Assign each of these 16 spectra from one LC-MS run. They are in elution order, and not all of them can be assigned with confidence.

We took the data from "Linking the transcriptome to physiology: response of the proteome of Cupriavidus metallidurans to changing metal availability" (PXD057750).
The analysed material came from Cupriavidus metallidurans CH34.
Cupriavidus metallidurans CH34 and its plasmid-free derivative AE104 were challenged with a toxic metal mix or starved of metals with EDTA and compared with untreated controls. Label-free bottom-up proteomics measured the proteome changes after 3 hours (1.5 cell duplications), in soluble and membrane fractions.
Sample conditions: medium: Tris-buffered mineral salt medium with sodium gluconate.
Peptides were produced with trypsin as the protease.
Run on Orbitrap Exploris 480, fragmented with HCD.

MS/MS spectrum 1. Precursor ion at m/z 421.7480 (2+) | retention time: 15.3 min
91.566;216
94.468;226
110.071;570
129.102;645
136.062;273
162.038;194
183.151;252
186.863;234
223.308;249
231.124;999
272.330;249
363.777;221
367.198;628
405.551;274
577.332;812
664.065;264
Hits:
#1 KHPLYGK	0.30
Labelled peaks: 110.071 imm H | 129.102 y(1)-H2O | 367.198 y(3) | 577.332 y(5)

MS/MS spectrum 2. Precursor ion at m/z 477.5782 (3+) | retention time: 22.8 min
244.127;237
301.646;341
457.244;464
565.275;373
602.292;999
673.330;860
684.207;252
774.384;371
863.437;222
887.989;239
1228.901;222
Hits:
#1 DKNVVTTAGT(-h2o)TGER	0.15
#2 DKNVVTTAGTT(-h2o)GER	0.15
#3 DKNVVTTAGTTGE(-h2o)R	0.05
Labelled peaks, assuming the first: 244.127 b(2) | 301.646 y(6)++ | 457.244 b(4) | 602.292 y(6) | 673.330 y(7) | 774.384 y(8)

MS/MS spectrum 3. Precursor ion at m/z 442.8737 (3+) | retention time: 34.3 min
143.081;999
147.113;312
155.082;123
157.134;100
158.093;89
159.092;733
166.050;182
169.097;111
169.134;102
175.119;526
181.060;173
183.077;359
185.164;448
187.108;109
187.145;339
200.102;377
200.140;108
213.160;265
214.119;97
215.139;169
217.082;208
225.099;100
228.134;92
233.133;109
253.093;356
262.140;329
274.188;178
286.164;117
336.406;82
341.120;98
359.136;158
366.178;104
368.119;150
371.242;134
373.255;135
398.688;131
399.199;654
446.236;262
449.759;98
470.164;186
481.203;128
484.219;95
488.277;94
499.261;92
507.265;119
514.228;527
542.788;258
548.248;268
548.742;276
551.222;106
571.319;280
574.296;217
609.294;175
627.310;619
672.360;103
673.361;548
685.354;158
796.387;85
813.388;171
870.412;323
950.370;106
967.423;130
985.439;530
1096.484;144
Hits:
#1 AAAQN(deam)GWLDHDK	0.99
Chemical formula: C57H83N17O20; Calculated monoisotopic mass: 1325.6000 Da; Error: -0.6 ppm; Matched intensity: 52%; Protein's organism: Cupriavidus metallidurans; Order not fixed by the main ion series: none
Labelled peaks: 143.081 b(2) | 147.113 y(1) | 159.092 imm W | 200.102 y(3)++ | 214.119 b(3) | 225.099 int. DH-CO | 253.093 int. DH | 262.140 y(2) | 359.136 int. N(deam)GW | 366.178 int. LDH | 368.119 int. DHD | 398.688 y(6)-NH3++ | 399.199 y(3) | 481.203 int. LDHD | 484.219 y(8)-H2O++ | 514.228 b(6) | 548.248 y(9)-H2O++ | 548.742 y(9)-NH3++ | 609.294 y(5)-H2O | 627.310 y(5) | 813.388 b(8) | 870.412 y(7) | 967.423 y(8)-H2O | 985.439 y(8)

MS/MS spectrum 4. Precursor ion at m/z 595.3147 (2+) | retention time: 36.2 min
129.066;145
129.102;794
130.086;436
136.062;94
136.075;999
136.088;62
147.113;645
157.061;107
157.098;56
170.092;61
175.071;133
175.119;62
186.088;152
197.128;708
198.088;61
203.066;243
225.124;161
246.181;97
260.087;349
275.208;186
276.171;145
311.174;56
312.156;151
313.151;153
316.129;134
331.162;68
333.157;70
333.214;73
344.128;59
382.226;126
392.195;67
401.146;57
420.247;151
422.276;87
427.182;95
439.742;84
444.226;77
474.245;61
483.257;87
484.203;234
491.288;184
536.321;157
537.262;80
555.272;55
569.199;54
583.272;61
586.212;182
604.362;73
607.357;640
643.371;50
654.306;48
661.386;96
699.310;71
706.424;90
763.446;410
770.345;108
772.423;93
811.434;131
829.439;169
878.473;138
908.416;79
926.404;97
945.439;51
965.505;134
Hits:
#1 (pyro)-EISDGVANFKK	0.75
Labelled peaks: 129.102 y(1)-H2O | 130.086 y(1)-NH3 | 147.113 y(1) | 157.098 int. GV | 175.071 int. SD-CO | 186.088 int. AN | 197.128 a(2) | 203.066 int. SD | 225.124 b(2) | 260.087 int. SDG | 275.208 y(2) | 276.171 int. FK | 312.156 b(3) | 333.157 int. ANF | 382.226 y(7)++ | 422.276 y(3) | 427.182 b(4) | 439.742 y(8)++ | 483.257 y(9)++ | 484.203 b(5) | 536.321 y(4) | 583.272 b(6) | 607.357 y(5) | 654.306 b(7) | 706.424 y(6) | 763.446 y(7) | 878.473 y(8) | 965.505 y(9)

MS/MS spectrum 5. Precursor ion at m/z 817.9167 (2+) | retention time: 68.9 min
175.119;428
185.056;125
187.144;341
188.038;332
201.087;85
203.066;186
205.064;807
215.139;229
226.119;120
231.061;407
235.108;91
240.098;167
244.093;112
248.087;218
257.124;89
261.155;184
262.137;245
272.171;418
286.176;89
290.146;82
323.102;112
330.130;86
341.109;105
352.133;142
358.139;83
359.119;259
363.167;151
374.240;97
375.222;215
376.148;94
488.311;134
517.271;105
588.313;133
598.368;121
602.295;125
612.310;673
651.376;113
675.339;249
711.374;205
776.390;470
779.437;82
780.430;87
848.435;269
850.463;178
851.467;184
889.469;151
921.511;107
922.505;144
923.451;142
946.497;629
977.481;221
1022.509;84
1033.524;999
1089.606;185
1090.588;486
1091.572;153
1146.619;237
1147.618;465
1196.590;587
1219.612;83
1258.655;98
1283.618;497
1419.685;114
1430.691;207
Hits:
#1 TLAEELEHVPNEPR picked at isotope +1	0.99
Chemical formula: C70H112N20O25; Calculated monoisotopic mass: 1632.8107 Da; Matched intensity: 23%; Protein's organism: Cupriavidus metallidurans; Order not fixed by the main ion series: T1-L2, E5-L6, P10-E12
Labelled peaks: 175.119 y(1) | 187.144 a(2) | 215.139 b(2) | 272.171 y(2) | 286.176 b(3) | 330.130 int. AEE | 612.310 y(5) | 711.374 y(6) | 848.435 y(7) | 923.451 b(8) | 977.481 y(8) | 1022.509 b(9) | 1219.612 y(10) | 1419.685 y(12)

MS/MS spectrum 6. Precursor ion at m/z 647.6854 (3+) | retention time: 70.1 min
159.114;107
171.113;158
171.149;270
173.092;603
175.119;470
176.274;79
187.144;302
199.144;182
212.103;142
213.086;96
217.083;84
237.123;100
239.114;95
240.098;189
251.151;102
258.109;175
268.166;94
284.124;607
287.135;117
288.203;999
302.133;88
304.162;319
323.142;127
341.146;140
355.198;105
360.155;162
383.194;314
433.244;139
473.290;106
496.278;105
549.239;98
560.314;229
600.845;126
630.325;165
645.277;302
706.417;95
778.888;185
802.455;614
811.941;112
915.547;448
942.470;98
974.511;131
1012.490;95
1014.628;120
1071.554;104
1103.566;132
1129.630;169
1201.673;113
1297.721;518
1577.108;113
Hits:
#1 TAEQTLPADVLGK(cam)SAQVR	0.75
Labelled peaks: 173.092 b(2) | 175.119 y(1) | 284.124 b(3)-H2O | 287.135 int. SAQ | 302.133 b(3) | 383.194 int. PADV | 473.290 y(4) | 496.278 int. PADVL | 560.314 y(5) | 600.845 y(11)++ | 802.455 y(7) | 811.941 y(15)-NH3++ | 915.547 y(8) | 1129.630 y(10) | 1297.721 y(12)

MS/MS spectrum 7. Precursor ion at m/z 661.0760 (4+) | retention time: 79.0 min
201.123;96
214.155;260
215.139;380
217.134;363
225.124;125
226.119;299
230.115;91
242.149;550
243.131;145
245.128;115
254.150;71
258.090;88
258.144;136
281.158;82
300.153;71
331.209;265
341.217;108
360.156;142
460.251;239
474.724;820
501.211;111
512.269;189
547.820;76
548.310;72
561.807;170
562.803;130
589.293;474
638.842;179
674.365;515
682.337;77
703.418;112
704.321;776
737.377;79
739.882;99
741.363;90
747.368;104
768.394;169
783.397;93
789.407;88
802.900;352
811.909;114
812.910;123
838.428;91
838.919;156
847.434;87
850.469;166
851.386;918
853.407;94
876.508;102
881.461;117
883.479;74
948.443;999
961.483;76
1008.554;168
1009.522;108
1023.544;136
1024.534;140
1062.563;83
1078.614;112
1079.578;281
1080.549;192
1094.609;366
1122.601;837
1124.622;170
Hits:
#1 IQVYERPHVPGAMGSAPFDEEGVR	0.99
Chemical formula: C116H177N33O36S; Calculated monoisotopic mass: 2640.2755 Da; Error: -0.2 ppm; Matched intensity: 72%; Protein's organism: Cupriavidus metallidurans; Order not fixed by the main ion series: I1-Q2, Y4-H8, P10-G11, G22-R24
Labelled peaks: 214.155 a(2) | 217.134 int. PF-CO | 225.124 b(2)-NH3 | 226.119 int. PGA | 242.149 b(2) | 245.128 int. PF | 254.150 int. VPG | 331.209 y(3) | 341.217 b(3) | 360.156 int. PFD | 460.251 y(4) | 474.724 y(8)++ | 501.211 int. PGAMGS | 512.269 b(8)++ | 561.807 b(9)++ | 589.293 y(5) | 638.842 b(11)++ | 674.365 b(12)++ | 704.321 y(6) | 739.882 b(13)++ | 768.394 b(14)++ | 802.900 b(15)-H2O++ | 811.909 b(15)++ | 838.428 b(16)-H2O++ | 838.919 b(16)-NH3++ | 847.434 b(16)++ | 851.386 y(7) | 948.443 y(8) | 1023.544 b(8) | 1094.609 a(9) | 1122.601 b(9)

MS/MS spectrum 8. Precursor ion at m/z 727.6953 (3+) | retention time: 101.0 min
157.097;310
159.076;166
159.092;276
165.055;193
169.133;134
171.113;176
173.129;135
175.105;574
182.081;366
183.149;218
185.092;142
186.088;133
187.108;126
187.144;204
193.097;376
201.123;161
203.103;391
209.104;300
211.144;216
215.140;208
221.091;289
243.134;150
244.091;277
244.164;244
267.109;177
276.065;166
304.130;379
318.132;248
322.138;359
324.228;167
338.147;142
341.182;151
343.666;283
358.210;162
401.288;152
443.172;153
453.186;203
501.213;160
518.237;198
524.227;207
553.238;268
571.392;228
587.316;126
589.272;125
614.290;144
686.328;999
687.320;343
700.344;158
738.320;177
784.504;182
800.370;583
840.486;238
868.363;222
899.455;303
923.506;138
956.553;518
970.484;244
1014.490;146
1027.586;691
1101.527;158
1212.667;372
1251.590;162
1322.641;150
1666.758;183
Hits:
#1 GYTIGISTVSTMAVNPAC(cam)NPK	0.99
Chemical formula: C93H153N25O31S2; Calculated monoisotopic mass: 2180.0606 Da; Error: +1.6 ppm; Matched intensity: 33%; Protein's organism: Cupriavidus metallidurans; Order not fixed by the main ion series: G1-Y2, I4-T11, P20-K21
Labelled peaks: 193.097 a(2) | 221.091 b(2) | 244.164 y(2) | 304.130 b(3)-H2O | 322.138 b(3) | 341.182 y(3)-NH3 | 343.666 y(6)++ | 358.210 y(3) | 443.172 int. NPAC(cam) | 501.213 y(4)-NH3 | 518.237 y(4) | 587.316 b(6)-H2O | 589.272 y(5) | 686.328 y(6) | 800.370 y(7) | 899.455 y(8) | 970.484 y(9) | 1101.527 y(10)

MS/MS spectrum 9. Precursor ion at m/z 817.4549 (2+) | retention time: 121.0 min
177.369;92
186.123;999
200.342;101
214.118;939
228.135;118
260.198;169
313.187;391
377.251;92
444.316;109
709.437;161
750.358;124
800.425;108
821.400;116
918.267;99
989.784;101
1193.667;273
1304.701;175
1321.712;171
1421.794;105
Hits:
#1 NVVQGEANLHQALIK	0.90
Chemical formula: C71H120N22O22; Calculated monoisotopic mass: 1632.8948 Da; Error: +0.3 ppm; Matched intensity: 79%; Protein's organism: Cupriavidus metallidurans; Order not fixed by the main ion series: N1-V2, G5-L9, H10-Q11, A12-L13, I14-K15
Labelled peaks: 186.123 a(2) | 214.118 b(2) | 228.135 int. VQ | 260.198 y(2) | 313.187 b(3) | 444.316 y(4) | 709.437 y(6) | 1193.667 y(11) | 1304.701 y(12)-NH3 | 1321.712 y(12)

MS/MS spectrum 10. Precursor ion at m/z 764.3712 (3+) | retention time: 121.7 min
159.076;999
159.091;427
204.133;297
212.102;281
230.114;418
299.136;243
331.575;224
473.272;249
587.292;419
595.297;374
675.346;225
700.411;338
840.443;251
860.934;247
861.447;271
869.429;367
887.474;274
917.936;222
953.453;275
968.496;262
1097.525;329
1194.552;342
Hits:
#1 N(deam)RPFAPQGVEWDQAVAYWR	0.85
Chemical formula: C106H147N29O29; Calculated monoisotopic mass: 2290.0920 Da; Error: -0.1 ppm; Matched intensity: 38%; Protein's organism: Cupriavidus metallidurans; Order not fixed by the main ion series: N1-A5, P6-G8, W11-V15, A16-R19
Labelled peaks: 159.091 imm W | 587.292 b(5) | 595.297 y(4) | 869.429 b(8) | 953.453 y(16)-NH3++ | 968.496 b(9) | 1097.525 b(10) | 1194.552 y(9)

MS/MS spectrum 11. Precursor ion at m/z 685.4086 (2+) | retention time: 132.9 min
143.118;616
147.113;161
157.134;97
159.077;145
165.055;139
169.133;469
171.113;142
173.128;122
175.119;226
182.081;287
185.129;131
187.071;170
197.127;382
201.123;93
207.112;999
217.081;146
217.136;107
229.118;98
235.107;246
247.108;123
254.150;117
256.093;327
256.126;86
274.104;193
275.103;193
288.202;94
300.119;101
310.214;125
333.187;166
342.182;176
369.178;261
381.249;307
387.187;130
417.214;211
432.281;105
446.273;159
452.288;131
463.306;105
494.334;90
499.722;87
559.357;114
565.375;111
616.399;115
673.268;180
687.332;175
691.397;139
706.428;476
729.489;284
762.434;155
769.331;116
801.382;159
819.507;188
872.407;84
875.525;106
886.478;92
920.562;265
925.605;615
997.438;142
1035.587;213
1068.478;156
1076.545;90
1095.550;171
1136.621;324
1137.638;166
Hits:
#1 (pyro)-EYGIPVIAIATLK	0.40
Labelled peaks: 147.113 y(1) | 247.108 a(2) | 275.103 b(2) | 432.281 y(4) | 463.306 y(9)++ | 616.399 y(6) | 729.489 y(7) | 925.605 y(9)

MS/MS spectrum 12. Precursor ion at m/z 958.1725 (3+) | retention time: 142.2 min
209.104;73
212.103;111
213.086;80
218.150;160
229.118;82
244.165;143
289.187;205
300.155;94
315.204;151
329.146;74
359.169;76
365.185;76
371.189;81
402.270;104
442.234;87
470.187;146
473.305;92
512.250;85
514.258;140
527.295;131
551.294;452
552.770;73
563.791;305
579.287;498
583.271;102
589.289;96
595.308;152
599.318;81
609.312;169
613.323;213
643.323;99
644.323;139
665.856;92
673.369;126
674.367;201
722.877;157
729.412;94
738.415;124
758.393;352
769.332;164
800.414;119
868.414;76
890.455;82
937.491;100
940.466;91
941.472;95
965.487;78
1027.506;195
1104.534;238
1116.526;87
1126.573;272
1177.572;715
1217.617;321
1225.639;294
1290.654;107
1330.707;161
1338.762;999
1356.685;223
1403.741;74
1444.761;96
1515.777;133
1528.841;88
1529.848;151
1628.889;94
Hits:
#1 EVAEAVK(cam)GADVVMILLPDEQIADVYK	0.35
Labelled peaks: 229.118 b(2) | 300.155 b(3) | 470.187 int. PDEQ | 514.258 b(10)++ | 563.791 b(11)++ | 583.271 int. PDEQI | 589.289 y(10)++ | 595.308 y(5) | 613.323 b(12)++ | 965.487 y(8) | 1027.506 b(10) | 1126.573 b(11) | 1177.572 y(10) | 1225.639 b(12) | 1290.654 y(11) | 1356.685 b(13) | 1403.741 y(12)

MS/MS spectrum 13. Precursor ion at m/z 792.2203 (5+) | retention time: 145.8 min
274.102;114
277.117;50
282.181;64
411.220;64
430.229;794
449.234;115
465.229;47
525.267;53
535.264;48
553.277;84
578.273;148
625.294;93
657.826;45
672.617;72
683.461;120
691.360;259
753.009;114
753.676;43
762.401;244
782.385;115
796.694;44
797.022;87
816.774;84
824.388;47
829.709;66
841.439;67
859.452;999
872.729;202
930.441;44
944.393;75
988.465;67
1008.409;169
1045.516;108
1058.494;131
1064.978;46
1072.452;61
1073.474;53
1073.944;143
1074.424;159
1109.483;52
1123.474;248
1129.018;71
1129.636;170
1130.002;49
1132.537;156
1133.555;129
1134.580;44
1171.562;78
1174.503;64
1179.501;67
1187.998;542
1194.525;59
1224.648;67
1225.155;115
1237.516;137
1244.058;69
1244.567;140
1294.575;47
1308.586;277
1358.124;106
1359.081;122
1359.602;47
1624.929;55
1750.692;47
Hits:
#1 HGATSVTQFELLPQPPEEENKPLVWPYWPIK(cam)LR	0.35
Labelled peaks: 465.229 b(9)++ | 535.264 b(6)-H2O | 553.277 b(6) | 683.461 y(5) | 691.360 b(13)++ | 782.385 b(8) | 816.774 y(19)+++ | 859.452 y(20)+++ | 1058.494 b(10) | 1129.636 y(8) | 1171.562 b(11) | 1224.648 y(19)++ | 1225.155 y(19)++ 13C | 1624.929 y(12)

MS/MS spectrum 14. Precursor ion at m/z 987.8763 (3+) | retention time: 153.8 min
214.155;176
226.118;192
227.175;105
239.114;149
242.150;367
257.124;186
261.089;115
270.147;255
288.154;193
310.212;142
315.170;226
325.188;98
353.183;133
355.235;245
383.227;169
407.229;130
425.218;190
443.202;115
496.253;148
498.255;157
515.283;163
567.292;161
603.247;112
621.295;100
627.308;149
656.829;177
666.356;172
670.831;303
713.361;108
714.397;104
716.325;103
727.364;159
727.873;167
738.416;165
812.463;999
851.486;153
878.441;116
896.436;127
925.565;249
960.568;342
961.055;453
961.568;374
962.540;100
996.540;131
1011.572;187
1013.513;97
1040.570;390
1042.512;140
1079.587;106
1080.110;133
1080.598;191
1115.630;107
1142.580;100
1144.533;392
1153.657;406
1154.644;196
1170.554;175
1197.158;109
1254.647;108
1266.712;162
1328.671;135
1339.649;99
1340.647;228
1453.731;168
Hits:
#1 IAN(deam)GDMLGKDQPVILQLLDLPQAQAAVK picked at isotope +1	0.65
Labelled peaks: 242.150 int. AAV | 310.212 int. PVI | 325.188 int. QPV | 355.235 int. ILQ | 425.218 int. PQAQ | 496.253 int. PQAQA | 567.292 int. PQAQAA | 603.247 b(6) | 621.295 b(12)++ | 670.831 b(13)++ | 716.325 b(7) | 727.364 b(14)++ | 812.463 y(8) | 925.565 y(9) | 1040.570 y(10) | 1144.533 b(11) | 1153.657 y(11) | 1340.647 b(13) | 1453.731 b(14)

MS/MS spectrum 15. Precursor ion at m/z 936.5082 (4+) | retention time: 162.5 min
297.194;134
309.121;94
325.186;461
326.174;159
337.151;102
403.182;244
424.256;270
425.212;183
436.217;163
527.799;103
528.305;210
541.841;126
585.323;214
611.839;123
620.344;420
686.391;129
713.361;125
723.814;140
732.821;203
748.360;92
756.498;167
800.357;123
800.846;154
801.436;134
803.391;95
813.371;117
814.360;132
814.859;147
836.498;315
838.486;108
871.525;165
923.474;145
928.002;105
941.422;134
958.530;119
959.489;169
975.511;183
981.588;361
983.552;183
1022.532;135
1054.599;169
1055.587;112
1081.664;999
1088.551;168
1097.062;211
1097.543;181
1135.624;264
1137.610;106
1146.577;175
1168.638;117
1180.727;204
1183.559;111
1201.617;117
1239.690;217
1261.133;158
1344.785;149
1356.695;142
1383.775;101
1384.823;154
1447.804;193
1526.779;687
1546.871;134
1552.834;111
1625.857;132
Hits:
#1 EIGRLPAVFANAVVDLQPGAVVPEVLESAN(deam)GFHVVK	0.90
Chemical formula: C171H272N44O50; Calculated monoisotopic mass: 3742.0094 Da; Error: -1.5 ppm; Matched intensity: 36%; Protein's organism: Cupriavidus metallidurans; Order not fixed by the main ion series: E1-V8, V13-D15, L16-Q17, P18-V21, P23-V25, S28-A29, G31-K36
Labelled peaks: 325.186 b(6)-NH3++ | 424.256 int. PGAVV | 527.799 b(10)++ | 611.839 b(12)-NH3++ | 620.344 b(12)++ | 686.391 y(6) | 801.436 y(7) | 836.498 b(8) | 959.489 y(9) | 975.511 y(19)++ | 983.552 b(9) | 1054.599 b(10) | 1088.551 y(10) | 1168.638 b(11) | 1201.617 y(11) | 1239.690 b(12) | 1383.775 b(27)-H2O++ | 1526.779 y(14) | 1552.834 b(15) | 1625.857 y(15)

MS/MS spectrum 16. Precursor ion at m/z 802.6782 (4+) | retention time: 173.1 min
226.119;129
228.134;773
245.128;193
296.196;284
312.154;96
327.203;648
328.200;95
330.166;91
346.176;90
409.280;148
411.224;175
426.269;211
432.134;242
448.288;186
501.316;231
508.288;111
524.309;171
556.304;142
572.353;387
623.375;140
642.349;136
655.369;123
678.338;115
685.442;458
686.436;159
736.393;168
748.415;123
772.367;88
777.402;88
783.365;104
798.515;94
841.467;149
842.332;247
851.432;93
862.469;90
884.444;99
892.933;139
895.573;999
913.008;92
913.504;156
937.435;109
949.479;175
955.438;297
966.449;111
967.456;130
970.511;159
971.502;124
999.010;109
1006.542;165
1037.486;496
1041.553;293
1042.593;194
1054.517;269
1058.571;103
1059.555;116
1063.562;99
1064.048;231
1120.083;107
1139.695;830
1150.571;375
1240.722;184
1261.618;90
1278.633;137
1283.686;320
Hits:
#1 NLVVVGGGDSALDWTLDLVGK(cam)AESVVMIHR	0.40
Labelled peaks: 228.134 b(2) | 312.154 int. TLD-H2O | 327.203 b(3) | 330.166 int. TLD | 426.269 b(4) | 556.304 y(4) | 642.349 y(11)++ | 655.369 y(5) | 748.415 y(13)++ | 841.467 y(7) | 862.469 y(15)++ | 913.008 y(16)++ | 913.504 y(16)++ 13C | 970.511 y(8) | 1041.553 y(9) | 1063.562 y(18)++ | 1120.083 y(19)++ | 1283.686 y(11)